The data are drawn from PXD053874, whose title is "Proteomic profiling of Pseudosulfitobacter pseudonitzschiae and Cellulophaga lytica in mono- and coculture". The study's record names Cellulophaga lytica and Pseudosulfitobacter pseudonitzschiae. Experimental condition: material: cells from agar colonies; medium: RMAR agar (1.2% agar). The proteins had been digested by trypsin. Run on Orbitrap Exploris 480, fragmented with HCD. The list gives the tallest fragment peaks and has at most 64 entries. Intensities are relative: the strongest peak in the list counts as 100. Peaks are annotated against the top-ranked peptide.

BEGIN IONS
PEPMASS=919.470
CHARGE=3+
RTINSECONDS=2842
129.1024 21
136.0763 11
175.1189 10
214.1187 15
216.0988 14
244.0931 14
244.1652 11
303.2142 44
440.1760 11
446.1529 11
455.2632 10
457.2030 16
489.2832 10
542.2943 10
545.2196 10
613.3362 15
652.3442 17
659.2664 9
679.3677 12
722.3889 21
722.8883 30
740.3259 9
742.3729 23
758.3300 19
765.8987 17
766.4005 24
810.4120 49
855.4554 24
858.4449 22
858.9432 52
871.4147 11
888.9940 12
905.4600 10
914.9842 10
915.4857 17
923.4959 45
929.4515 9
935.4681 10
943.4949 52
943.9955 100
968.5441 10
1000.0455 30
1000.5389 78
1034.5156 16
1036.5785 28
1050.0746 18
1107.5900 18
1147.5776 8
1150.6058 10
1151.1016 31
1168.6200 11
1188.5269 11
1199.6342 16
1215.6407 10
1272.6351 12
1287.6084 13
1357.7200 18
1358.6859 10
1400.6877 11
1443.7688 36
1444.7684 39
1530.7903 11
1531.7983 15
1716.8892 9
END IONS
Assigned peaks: 136.0763 immonium Y; 175.1189 y1; 214.1187 b3; 216.0988 internal QS; 244.0931 internal NE; 303.2142 y2; 440.1760 b5-NH3; 446.1529 internal NESD; 457.2030 b5; 489.2832 y4; 652.3442 y5; 659.2664 b7; 722.3889 y12++; 722.8883 y12++ 13C; 740.3259 b8-H2O; 758.3300 b8; 765.8987 y13++; 766.4005 y13++ 13C; 810.4120 y7; 858.4449 y15++; 871.4147 b9; 914.9842 y16++; 915.4857 y16++ 13C; 923.4959 y8; 943.4949 y17++; 943.9955 y17++ 13C; 1000.0455 y18++; 1036.5785 y9; 1150.6058 y21++; 1199.6342 y10; 1443.7688 y12; 1444.7684 y12 13C; 1530.7903 y13; 1531.7983 y13 13C
Candidate sequences:
* GGVNESDVIGLGQSPFYILSAYADKR, probability 99%
Modified residues: none
Share of listed intensity explained: 61%
Neutral mass: 2755.388 Da
Residues whose order the peaks leave open: G1-V3, N4-E5, S6-D7, G12-Q13, P15-F16, S20-A21, A23-D24
Likely co-fragmented peptide: LGIHTEMFSDGVLPLIESGVITGEDK, charge 3, m/z 919.81; its peaks: 905.4600 y9; 929.4515 b8; 1147.5776 y11; 1287.6084 b12; 1357.7200 y13; 1400.6877 b13